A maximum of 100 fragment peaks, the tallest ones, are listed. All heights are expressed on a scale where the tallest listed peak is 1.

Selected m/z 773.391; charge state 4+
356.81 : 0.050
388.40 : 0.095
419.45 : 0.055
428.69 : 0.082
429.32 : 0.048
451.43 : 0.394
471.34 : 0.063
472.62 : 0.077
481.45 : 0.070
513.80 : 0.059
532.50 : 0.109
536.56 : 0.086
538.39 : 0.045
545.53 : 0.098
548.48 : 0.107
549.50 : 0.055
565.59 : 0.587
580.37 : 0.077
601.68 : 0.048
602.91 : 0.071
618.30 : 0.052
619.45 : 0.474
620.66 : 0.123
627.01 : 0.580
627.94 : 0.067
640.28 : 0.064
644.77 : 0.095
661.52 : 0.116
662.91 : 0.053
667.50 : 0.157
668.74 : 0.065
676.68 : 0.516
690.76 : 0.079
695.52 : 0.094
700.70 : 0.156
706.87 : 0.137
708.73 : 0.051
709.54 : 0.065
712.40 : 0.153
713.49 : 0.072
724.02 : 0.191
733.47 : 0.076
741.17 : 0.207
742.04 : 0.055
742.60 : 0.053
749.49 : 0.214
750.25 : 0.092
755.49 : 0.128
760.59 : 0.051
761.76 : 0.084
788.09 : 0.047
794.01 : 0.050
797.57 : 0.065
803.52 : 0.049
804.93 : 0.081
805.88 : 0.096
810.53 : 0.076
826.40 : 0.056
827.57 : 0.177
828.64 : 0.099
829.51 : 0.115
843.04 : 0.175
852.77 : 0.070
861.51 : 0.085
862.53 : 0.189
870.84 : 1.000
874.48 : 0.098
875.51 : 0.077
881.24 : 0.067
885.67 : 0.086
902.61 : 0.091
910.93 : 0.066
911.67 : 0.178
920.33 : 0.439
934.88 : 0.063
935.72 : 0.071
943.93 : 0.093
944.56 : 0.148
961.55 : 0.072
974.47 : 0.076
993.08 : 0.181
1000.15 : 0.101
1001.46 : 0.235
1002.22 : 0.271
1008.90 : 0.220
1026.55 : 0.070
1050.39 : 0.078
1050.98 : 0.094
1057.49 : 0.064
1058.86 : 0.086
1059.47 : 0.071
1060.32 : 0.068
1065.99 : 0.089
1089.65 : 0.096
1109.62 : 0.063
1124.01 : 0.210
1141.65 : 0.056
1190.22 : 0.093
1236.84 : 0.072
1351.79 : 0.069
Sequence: [TMTpro]-NLSPSASQYVEQMFETFDFNK[TMTpro] - 99%
PTMs: a TMTpro tag on the N-terminus and a TMTpro tag on K21 | Molecular formula: C127[13C]14H210N28[15N]4O43S | Monoisotopic mass: 3089.5301 Da | Bonds covered: 17 of 20 | Neutral mass: 3089.535 Da
Fragment annotation:
- 356.81: y(3)++
- 419.45: b(1)
- 451.43: y(1)
- 532.50: b(2)
- 538.39: y(6)++
- 565.59: y(2)
- 602.91: y(7)++
- 619.45: b(3)
- 627.01: b(9)++
- 676.68: b(10)++
- 695.52: y(3)-NH3
- 712.40: y(3)
- 713.49: y(3) isotope
- 741.17: b(11)++
- 803.52: b(5)
- 804.93: b(12)++
- 805.88: y(10)++
- 810.53: y(4)-NH3
- 827.57: y(4)
- 828.64: y(4) isotope
- 861.51: b(13)-H2O++ or y(11)-H2O++
- 870.84: y(11)++ or b(13)++
- 874.48: b(6)
- 920.33: y(12)++
- 943.93: b(14)++
- 961.55: b(7)
- 1001.46: y(13)++
- 1008.90: b(15)++
- 1089.65: b(8)
- 1190.22: b(18)++
- 1236.84: y(18)++

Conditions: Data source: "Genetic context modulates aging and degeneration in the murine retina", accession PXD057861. Source organism: Mus musculus. Recorded for this sample: material: retina; mixed conditions: nine mouse strains at 4, 12 and 18 months, both sexes, plus pooled carrier channel. Proteolytic enzyme: trypsin. The fragmentation method was CID, and the measurements were made on Orbitrap Eclipse. The fragment scans are low resolution (about ±0.5 m/z).